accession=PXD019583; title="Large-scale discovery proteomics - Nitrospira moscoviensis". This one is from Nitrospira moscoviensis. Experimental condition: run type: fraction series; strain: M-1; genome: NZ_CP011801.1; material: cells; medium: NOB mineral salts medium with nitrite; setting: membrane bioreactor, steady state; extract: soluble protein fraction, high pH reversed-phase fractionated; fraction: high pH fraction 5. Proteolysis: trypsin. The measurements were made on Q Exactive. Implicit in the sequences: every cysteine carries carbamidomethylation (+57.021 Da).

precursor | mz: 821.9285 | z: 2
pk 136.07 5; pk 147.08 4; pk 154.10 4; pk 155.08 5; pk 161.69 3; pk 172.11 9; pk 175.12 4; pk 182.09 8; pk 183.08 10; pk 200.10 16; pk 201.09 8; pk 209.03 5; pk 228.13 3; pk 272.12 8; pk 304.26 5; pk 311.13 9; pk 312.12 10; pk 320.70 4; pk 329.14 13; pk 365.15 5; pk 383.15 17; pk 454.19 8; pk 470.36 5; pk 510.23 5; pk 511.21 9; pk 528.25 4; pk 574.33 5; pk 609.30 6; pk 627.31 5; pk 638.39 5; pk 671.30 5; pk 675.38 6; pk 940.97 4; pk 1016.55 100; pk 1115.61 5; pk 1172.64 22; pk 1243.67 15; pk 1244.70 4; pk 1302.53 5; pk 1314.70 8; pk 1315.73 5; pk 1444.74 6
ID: QAEAAGVPLMTGQTLR (prob. 0.99)
PTMs: none | Formula: C69H119N21O23S | Precursor mass error: -5.1 ppm | Protein: Putative Oxidoreductase, GFO/IDH/MOCA family (NITMOv2_2240, A0A0K2GCG9) | Order not fixed by the main ion series: Q1-A2, P8-M10, G12-L15
Matched peaks: 172.11: a2, 175.12: y1, 182.09: b2-H2O, 183.08: b2-NH3, 200.10: b2, 201.09: internal AE, 228.13: internal AGV, 272.12: internal AEA, 311.13: b3-H2O, 312.12: b3-NH3, 329.14: b3, 383.15: b4-NH3, 454.19: b5-NH3, 510.23: b6-H2O, 511.21: b6-NH3, 528.25: b6, 574.33: y5, 609.30: b7-H2O, 627.31: b7, 675.38: y6, 1016.55: y9, 1115.61: y10, 1172.64: y11, 1243.67: y12, 1314.70: y13